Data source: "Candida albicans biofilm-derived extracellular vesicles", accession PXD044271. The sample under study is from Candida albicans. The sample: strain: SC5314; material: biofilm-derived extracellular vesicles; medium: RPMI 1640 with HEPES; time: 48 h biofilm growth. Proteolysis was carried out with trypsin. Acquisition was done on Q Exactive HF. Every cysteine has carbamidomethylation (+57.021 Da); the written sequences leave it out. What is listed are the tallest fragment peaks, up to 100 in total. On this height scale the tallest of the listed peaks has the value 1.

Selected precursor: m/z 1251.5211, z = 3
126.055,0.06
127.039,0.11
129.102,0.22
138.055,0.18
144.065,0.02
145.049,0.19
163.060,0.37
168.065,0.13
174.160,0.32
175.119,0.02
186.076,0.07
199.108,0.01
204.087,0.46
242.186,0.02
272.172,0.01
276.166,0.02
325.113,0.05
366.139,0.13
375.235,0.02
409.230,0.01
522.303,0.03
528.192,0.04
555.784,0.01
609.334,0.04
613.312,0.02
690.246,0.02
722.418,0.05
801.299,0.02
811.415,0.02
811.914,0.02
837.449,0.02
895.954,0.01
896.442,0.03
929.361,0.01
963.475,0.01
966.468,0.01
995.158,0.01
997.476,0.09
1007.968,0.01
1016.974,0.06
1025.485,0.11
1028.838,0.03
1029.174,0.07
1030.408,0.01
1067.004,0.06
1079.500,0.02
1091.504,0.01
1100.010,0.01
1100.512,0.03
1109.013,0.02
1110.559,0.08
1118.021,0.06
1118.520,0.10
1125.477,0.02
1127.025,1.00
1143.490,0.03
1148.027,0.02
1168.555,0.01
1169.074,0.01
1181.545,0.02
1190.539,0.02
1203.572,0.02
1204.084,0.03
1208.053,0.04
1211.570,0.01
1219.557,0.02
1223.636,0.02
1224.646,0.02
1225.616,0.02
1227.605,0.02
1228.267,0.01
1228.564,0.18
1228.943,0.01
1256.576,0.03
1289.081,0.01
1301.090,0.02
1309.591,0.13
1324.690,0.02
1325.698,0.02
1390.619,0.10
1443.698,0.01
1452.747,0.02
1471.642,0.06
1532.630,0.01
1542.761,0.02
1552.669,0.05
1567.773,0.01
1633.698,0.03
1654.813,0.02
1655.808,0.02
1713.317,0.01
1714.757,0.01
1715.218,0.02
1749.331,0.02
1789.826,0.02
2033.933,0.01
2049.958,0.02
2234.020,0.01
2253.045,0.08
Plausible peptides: {"GSN[Glycan:HexNAc2Hex8]HSDQTIICDLSFVTR": "probable"}
Matched intensity: 56%; Order not fixed by the main ion series: G1-N3
Peak assignments: HexNAc fragment (138.055) | HexNAc fragment (144.065) | HexNAc-2H2O (168.065) | y1 (175.119) | HexNAc-H2O (186.076) | HexNAc (204.087) | y2 (276.166) | HexHexNAc (366.139) | y3 (375.235) | y4 (522.303) | Hex2HexNAc (528.192) | y9++ (555.784) | y5 (609.334) | y6 (722.418) | y7 (837.449) | y15++ (896.442) | y8 (997.476) | Y0++ (1025.485) | y9 (1110.559) | Y1++ (1127.025) | y10 (1223.636) | y10 iso1 (1224.646) | Y2++ (1228.564) | Y3++ (1309.591) | y11 (1324.690) | y11 iso1 (1325.698) | Y4++ (1390.619) | y12 (1452.747) | Y5++ (1471.642) | y13 (1567.773) | y14 (1654.813) | y14 iso1 (1655.808) | Y0 (2049.958) | Y1 (2253.045)